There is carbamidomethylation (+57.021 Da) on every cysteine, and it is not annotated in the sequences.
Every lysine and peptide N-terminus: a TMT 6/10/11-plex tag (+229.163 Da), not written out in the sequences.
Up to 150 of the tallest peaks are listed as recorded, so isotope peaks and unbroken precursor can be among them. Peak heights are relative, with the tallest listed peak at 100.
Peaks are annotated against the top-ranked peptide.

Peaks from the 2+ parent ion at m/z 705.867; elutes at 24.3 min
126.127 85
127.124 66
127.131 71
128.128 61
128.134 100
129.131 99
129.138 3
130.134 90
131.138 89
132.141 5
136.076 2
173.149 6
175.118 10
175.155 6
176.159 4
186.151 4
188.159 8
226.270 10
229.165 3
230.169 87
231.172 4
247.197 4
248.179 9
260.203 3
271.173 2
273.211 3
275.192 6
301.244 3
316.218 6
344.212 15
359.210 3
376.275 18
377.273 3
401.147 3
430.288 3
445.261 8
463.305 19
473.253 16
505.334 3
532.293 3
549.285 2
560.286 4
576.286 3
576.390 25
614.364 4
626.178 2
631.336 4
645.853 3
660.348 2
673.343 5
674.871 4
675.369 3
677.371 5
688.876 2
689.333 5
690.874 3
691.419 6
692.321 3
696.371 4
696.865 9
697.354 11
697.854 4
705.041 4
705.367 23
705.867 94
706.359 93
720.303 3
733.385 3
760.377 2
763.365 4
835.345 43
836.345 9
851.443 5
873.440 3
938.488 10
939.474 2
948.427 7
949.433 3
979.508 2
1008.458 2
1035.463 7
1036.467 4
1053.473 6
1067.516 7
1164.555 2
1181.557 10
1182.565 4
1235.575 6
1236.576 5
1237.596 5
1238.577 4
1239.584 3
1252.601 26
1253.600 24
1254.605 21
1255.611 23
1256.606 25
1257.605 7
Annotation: 128.134 is reporter; 129.131 is reporter; 705.867 is prec++; 130.134 is reporter; 131.138 is reporter; 230.169 is tag ion; 126.127 is reporter; 127.131 is reporter; 127.124 is reporter; 128.128 is reporter; 835.345 is b(5); 576.390 is y(3); 463.305 is y(2); 376.275 is y(1); 473.253 is b(2); 344.212 is b(1); 697.354 is prec-NH3++; 938.488 is y(6); 836.345 is b(5) M+1; 696.865 is prec-H2O++; 445.261 is a(2); 948.427 is b(6); 1035.463 is b(7); 1067.516 is y(7); 316.218 is a(1); 691.419 is y(4); 851.443 is y(5); 132.141 is reporter M+1; 697.854 is prec-NH3++ M+1; 560.286 is b(3); 231.172 is tag ion M+1; 1036.467 is b(7) M+1; 949.433 is b(6) M+1; 129.138 is reporter; 532.293 is a(3)
Hits:
  NESCDISK	99%
Calculated monoisotopic mass: 1409.7226 Da
Explained intensity: 70%
Bonds covered: 7 of 7
From protein: Centromere protein F (CENPF, P49454)
Protein's organism: Homo sapiens
Order not shown by the fragments: none

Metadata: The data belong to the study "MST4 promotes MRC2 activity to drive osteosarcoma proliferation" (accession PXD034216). Derived from Homo sapiens. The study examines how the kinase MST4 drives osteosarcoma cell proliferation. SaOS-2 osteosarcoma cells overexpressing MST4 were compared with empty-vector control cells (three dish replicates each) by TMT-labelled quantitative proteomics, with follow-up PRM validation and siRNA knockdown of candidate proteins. Conditions of this sample: strain: SaOS-2; material: osteosarcoma cells; tmt mix: MST4 overexpression and empty vector control, three replicates each. Proteins were subjected to digestion with trypsin. Precursors were fragmented using HCD; instrument: Orbitrap Fusion.